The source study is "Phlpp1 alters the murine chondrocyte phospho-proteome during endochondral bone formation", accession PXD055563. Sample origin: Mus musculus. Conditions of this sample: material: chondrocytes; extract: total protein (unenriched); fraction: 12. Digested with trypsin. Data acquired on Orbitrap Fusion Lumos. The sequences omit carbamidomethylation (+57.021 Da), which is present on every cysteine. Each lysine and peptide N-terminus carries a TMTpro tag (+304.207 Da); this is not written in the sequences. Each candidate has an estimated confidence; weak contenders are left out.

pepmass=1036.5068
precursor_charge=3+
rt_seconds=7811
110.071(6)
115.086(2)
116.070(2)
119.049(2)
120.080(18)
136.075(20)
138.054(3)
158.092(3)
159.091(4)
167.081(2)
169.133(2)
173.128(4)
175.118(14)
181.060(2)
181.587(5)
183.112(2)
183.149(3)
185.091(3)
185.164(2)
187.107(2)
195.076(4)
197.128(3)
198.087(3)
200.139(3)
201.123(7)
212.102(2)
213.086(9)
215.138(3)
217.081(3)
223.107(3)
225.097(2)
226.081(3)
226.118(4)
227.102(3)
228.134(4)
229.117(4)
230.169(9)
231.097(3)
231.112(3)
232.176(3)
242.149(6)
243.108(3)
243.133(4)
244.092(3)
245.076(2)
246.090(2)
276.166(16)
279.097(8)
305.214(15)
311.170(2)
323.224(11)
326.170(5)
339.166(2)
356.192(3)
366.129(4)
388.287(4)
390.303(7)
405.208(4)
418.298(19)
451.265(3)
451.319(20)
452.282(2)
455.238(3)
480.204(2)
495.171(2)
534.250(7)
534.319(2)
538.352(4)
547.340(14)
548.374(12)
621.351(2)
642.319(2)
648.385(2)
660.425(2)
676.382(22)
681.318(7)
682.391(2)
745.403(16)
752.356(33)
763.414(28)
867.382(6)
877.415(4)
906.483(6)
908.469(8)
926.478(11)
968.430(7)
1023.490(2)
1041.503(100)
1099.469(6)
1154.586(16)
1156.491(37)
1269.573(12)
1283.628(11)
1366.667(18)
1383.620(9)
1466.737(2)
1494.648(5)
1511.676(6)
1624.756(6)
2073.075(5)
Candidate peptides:
1. LEESYDLETVLQNLGMTDAFEETR - very high, 99%
PTMs: only the fixed ones | Elemental formula: C128[13C]7H212N30[15N]2O49S | Precursor error: +0.3 ppm | Intensity explained: 76% | Bonds covered: 22 of 23 | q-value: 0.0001 | Organism: Mus musculus
Fragment annotation:
  120.080 F immonium
  136.075 Y immonium
  158.092 y1-NH3
  173.128 internal TV-CO
  175.118 y1
  183.112 internal TV-H2O
  200.139 internal NL-CO
  201.123 internal TV
  213.086 internal ET-H2O
  215.138 internal LE-CO
  217.081 internal ES
  228.134 internal NL
  229.117 internal DL
  231.097 internal ET
  242.149 internal LQ
  243.108 internal QN
  243.133 internal LE
  276.166 y2
  279.097 internal YD
  305.214 whole tag
  356.192 internal LQN
  366.129 internal SYD
  390.303 a1
  405.208 y3
  418.298 b1
  495.171 internal ESYD
  534.250 y4
  547.340 b2
  648.385 a3
  676.382 b3
  681.318 y5
  745.403 b4-H2O
  752.356 y6
  763.414 b4
  867.382 y7
  908.469 b5-H2O
  926.478 b5
  968.430 y8
  1023.490 b6-H2O
  1041.503 b6
  1099.469 y9
  1154.586 b7
  1156.491 y10
  1269.573 y11
  1283.628 b8
  1366.667 b9-H2O
  1383.620 y12
  1494.648 y13-NH3
  1511.676 y13
  1624.756 y14